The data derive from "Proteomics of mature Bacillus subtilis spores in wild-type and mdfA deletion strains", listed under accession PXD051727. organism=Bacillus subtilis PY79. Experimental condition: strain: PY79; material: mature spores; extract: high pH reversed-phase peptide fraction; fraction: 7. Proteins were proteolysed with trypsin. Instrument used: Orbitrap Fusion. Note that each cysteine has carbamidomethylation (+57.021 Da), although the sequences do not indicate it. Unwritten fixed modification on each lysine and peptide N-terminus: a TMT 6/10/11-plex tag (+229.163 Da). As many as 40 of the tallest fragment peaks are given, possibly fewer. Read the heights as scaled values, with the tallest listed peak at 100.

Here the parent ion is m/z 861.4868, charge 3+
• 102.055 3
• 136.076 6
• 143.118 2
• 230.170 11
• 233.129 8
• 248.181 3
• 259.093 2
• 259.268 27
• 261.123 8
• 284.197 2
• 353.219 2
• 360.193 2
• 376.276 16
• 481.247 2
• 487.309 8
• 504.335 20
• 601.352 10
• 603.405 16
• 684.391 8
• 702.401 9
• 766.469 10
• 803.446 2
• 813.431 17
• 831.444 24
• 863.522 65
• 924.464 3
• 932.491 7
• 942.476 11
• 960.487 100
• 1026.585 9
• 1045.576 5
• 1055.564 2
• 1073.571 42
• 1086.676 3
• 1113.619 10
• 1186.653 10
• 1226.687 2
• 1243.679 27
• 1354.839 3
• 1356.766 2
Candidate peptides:
#1 SGLNTEEILGLLSYPYVQK [very high]
PTMs: only the fixed ones
Intensity explained: 91%
Bond coverage: 16 of 18
Protein: Spore germination lipase LipC (lipC, P42969)
Location: 49-67
Species: Bacillus subtilis
Neutral mass: 2581.439 Da
Order taken from the database: S1-L3
Peak annotations: 102.055 is imm E | 136.076 is imm Y | 230.170 is tag ion | 233.129 is YP-CO internal | 259.093 is EE internal | 261.123 is YP internal | 284.197 is ILG internal | 360.193 is PYV internal | 376.276 is y1 | 487.309 is b3 | 504.335 is y2 | 601.352 is b4 | 603.405 is y3 | 684.391 is b5-H2O | 702.401 is b5 | 766.469 is y4 | 803.446 is a6 | 813.431 is b6-H2O | 831.444 is b6 | 863.522 is y5 | 932.491 is a7 | 942.476 is b7-H2O | 960.487 is b7 | 1026.585 is y6 | 1045.576 is a8 | 1055.564 is b8-H2O | 1073.571 is b8 | 1113.619 is y7 | 1186.653 is b9 | 1243.679 is b10 | 1356.766 is b11